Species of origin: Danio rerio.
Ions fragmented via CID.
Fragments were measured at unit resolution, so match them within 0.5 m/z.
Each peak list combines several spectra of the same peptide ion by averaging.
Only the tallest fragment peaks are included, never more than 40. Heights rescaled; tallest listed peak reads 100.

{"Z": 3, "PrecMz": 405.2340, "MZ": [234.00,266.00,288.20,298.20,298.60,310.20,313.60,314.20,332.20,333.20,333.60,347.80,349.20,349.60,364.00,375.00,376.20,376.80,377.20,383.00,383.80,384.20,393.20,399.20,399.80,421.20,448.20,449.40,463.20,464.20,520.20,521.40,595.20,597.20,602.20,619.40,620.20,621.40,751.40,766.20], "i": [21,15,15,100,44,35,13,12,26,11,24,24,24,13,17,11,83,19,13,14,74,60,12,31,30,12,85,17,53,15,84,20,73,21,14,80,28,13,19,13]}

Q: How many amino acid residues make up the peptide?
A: The peptide is 10 residues long.

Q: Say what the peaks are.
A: y2 +LR = 288.20; y3 +C[Carbamidomethyl] = 448.20; y4 +F = 595.20; y4++ = 298.20; y5++ +V = 347.80; b4 = 421.20; b6 +VV = 619.40; b6++ = 310.20; b7++ +F = 383.80; b5 or b9++ = 520.20; prec-H2O+++ = 399.20; y3 isotope = 449.40

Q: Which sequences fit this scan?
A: HLGLVVFC[Carbamidomethyl]LR
Confidence in the match: near certain

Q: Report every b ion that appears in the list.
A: b4, b6 and b7.

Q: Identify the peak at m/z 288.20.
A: The peak at m/z 288.20 is y2: the last 2 residues (LR), charge 1+.

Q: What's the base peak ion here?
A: For m/z 298.20, the assignment is y4++: the last 4 residues (FCLR), charge 2+.